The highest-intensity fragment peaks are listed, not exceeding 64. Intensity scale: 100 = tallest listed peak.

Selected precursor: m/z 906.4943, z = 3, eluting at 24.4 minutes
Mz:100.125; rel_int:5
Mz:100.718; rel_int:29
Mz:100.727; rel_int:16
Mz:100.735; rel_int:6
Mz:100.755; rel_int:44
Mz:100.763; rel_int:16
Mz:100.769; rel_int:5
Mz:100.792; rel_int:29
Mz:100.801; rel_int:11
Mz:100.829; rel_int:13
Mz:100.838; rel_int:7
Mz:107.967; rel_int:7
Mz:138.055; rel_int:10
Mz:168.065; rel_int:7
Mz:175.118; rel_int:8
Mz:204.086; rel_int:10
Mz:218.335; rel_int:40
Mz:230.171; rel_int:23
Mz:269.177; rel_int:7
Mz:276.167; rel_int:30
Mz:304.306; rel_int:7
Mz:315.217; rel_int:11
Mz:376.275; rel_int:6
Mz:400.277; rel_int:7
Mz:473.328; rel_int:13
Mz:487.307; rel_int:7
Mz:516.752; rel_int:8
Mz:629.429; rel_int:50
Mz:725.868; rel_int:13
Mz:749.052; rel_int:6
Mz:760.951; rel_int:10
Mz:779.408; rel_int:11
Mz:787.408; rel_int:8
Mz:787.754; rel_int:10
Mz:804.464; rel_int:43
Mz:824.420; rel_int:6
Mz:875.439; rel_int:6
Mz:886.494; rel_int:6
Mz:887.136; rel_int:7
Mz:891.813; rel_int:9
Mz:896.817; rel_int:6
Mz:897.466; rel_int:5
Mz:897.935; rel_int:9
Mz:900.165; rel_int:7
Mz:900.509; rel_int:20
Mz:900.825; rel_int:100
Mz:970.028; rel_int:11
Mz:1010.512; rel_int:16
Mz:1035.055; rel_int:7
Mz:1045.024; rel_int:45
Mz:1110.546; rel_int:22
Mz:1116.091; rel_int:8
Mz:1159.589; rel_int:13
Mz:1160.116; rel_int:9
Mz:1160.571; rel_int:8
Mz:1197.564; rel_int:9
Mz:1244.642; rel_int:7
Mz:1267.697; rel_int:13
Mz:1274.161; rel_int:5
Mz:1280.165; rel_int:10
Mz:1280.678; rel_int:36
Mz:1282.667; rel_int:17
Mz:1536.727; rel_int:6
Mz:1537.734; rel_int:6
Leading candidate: (+229.16)-GLSYETTESPRPVGQAADRPK(+229.16)
Confidence: very likely, 90%
Also possible: none found
Mods: a TMT 6/10/11-plex tag on the N-terminus and a TMT 6/10/11-plex tag on K21; Theoretical neutral mass: 2716.4550 Da; Precursor mass error: +2.2 ppm; Explained intensity: 42%; Residues whose order the peaks leave open: G1-L2, Y4-E5, T6-E8, P10-R11, P12-D18
Fragment ions:
* 376.275 = y1
* 473.328 = y2
* 629.429 = y3
* 315.217 = y3^2+
* 760.951 = y12^2+
* 804.464 = y13^2+
* 970.028 = y16^2+
* 1116.091 = y18^2+
* 1159.589 = y19^2+
* 400.277 = b2
* 487.307 = b3
* 779.408 = b5
* 1110.546 = b8
* 1197.564 = b9
* 725.868 = b11^2+
* 1045.024 = b18^2+
* 900.825 = precursor-NH3^3+
* 230.171 = whole tag

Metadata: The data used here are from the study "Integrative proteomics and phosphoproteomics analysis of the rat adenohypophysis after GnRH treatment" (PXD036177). The sample under study is from Rattus norvegicus. Sample conditions: material: adenohypophysis; multiplexed conditions: negative control and GnRH (gonadorelin) treated. The proteins were cleaved with trypsin. Instrument = Q Exactive HF; fragmentation = HCD.